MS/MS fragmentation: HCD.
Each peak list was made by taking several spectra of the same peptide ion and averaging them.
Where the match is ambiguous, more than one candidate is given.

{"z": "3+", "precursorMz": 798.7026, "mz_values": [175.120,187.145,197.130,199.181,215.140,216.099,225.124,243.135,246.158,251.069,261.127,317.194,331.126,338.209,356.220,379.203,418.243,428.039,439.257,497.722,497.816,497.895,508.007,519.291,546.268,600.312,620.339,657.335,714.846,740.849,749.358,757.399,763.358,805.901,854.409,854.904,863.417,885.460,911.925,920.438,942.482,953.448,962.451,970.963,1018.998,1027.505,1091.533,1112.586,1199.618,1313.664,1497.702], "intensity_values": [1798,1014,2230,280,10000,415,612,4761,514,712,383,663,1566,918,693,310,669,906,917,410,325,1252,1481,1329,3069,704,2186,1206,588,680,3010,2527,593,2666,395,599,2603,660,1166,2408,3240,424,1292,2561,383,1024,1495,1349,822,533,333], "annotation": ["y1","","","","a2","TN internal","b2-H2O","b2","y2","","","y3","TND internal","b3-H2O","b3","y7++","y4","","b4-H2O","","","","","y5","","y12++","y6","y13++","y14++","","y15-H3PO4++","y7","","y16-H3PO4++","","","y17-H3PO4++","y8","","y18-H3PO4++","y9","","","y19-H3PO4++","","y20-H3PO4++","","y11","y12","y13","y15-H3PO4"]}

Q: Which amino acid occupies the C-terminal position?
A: Arginine, symbol R.

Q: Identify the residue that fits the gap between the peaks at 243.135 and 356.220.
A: Here the gap is 113.085, a match for leucine or isoleucine (L/I) with its residue mass of 113.084.

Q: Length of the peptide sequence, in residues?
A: The peptide is 22 residues long.

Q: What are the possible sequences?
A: EILTNDIS(+79.97)DNSGLGQHTTTAAR
Confidence in the match: 99%
Other contenders: n/a